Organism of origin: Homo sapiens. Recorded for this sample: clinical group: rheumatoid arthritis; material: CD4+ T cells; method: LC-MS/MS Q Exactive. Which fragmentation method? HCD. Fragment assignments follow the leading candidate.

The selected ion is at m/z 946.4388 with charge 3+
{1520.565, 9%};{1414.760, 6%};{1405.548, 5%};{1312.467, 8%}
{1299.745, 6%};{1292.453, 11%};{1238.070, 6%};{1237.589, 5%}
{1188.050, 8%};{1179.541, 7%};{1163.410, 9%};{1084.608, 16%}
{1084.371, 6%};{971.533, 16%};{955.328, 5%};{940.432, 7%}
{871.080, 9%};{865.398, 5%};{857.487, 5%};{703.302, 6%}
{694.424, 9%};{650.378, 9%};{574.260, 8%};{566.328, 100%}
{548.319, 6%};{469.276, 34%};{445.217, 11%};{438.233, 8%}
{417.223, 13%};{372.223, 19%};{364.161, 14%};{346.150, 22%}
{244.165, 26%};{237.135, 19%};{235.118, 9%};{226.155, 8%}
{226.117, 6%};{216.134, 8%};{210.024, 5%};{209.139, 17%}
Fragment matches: y5 at 566.328; y4 at 469.276; b3-18 at 346.150; int. HV at 237.135; y3 at 372.223; int. HV-28 at 209.139; y9 at 1084.608; y8 at 971.533; b3 at 364.161; b4-18 at 445.217; b11-18 at 1292.453; int. PH at 235.118; b13-18 at 1520.565; y22^3 at 871.080; b10-18 at 1163.410; y11^2 at 650.378; y6 at 694.424; int. SK at 216.134; b5-18 at 574.260; int. KP at 226.155; y20^2 at 1188.050; y20-17^2 at 1179.541; p-18^3 at 940.432; y12 at 1414.760; int. PQ at 226.117; b6-18 at 703.302; y11 at 1299.745; y21^2 at 1237.589; b12-18 at 1405.548; y7 at 857.487
Peptide: EPHVEEDDDDELDSKLNYKPPPQK
Reliability: probable, 90%
Mods: none
Chemical formula: C122H185N31O47
Precursor mass error: -3.3 ppm
Bonds covered: 12 of 23
Protein: Rho GDP-dissociation inhibitor 2 (ARHGDIB, P52566)
Protein positions: 7-30
Species: Homo sapiens
Measured neutral mass: 2836.295 Da